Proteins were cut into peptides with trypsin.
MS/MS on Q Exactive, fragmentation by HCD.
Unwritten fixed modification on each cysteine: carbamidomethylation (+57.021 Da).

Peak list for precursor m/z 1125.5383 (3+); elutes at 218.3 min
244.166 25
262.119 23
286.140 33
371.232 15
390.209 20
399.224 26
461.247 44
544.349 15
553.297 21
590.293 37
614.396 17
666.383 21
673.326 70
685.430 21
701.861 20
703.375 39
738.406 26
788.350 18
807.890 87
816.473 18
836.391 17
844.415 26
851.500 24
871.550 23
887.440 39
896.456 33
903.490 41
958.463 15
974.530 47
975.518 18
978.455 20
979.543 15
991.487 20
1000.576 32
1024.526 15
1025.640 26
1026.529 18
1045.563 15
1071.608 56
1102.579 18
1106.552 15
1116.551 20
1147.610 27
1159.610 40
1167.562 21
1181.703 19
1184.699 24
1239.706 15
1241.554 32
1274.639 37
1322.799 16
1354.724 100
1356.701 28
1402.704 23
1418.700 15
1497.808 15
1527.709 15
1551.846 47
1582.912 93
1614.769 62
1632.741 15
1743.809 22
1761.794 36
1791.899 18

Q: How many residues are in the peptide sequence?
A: The peptide has 34 residues.

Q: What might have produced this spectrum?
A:
#1 GGIPDIISDGVNGCLYEPDGADGGAASLIEASQR (confidence 0.99)

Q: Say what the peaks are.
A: y3 (390.209), y4 (461.247), y5 (590.293), y6 (703.375), y7 (816.473), y8 (903.490), y9 (974.530), y10 (1045.563), y11 (1102.579), y12 (1159.610), y13 (1274.639), y15 (1402.704), y15++ (701.861), y17 (1614.769), y17++ (807.890), y18 (1743.809), b6 (553.297), b7 (666.383), b11 (1024.526)

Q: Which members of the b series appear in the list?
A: b6, b7 and b11.

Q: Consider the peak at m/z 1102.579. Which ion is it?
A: You are looking at y11 at m/z 1102.579, which corresponds to the last 11 residues (GAASLIEASQR), charge 1+.